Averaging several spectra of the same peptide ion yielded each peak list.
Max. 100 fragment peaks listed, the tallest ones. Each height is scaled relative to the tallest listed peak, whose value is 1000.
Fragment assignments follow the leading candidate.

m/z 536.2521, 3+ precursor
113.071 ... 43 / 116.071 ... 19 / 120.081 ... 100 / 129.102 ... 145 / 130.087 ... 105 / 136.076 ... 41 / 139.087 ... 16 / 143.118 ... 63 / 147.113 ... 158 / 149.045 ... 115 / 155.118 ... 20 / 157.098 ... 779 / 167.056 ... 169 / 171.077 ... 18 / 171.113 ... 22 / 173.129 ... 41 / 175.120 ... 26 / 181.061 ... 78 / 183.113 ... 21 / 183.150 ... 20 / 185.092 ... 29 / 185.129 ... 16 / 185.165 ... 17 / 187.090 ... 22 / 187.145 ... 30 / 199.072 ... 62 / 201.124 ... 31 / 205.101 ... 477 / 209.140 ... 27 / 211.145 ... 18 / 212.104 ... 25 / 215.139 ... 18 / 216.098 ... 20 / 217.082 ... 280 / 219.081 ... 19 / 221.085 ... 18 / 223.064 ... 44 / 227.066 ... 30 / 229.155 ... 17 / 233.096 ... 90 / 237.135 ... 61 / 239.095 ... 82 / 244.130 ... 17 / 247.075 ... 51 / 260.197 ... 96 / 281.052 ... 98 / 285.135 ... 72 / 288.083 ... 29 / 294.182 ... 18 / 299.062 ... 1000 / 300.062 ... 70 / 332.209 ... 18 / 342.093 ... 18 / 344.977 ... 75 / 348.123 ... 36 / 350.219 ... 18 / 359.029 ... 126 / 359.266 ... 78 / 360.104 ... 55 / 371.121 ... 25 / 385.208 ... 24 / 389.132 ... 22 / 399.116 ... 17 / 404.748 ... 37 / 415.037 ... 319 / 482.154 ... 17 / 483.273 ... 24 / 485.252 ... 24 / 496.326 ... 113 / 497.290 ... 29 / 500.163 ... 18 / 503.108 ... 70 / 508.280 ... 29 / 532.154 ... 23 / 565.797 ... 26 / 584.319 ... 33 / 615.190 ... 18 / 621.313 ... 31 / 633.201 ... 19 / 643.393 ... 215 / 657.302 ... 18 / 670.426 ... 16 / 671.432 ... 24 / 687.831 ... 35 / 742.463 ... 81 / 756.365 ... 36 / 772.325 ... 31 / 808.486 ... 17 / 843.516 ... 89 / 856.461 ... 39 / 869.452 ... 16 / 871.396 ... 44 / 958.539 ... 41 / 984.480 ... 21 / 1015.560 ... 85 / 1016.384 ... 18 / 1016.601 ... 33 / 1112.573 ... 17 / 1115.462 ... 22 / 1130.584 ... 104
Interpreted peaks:
| m/z | ion |
|---|---|
| 205.101 | a2 |
| 643.393 | y5 |
| 147.113 | y1 |
| 129.102 | y1-H2O |
| 496.326 | y4 |
| 130.087 | y1-NH3 |
| 1130.584 | y10 |
| 120.081 | Imm-F |
| 260.197 | y2 |
| 233.096 | b2 |
| 843.516 | y7 |
| 1015.560 | y9 |
| 742.463 | y6 |
| 359.266 | y3 |
| 360.104 | internal-DED |
| 958.539 | y8 |
| 348.123 | b3 |
| 687.831 | y12 2+ |
| 621.313 | y11-H2O 2+ |
| 508.280 | y9 2+ |
| 497.290 | internal-FHVL |
| 288.083 | internal-DGD |
| 565.797 | y10 2+ |
| 483.273 | internal-VFHV |
| 485.252 | internal-TVFH |
| 389.132 | internal-DGDT |
| 350.219 | internal-HVL |
| 342.093 | internal-DED-H2O |
| 1112.573 | y10-H2O |
Possible sequences:
* TMDEDGDTVFHVLK, 99%
Mods: none; Monoisotopic mass: 1605.7345 Da; Intensity explained: 33%

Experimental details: Sample: Escherichia coli. Ion dissociation was performed by HCD.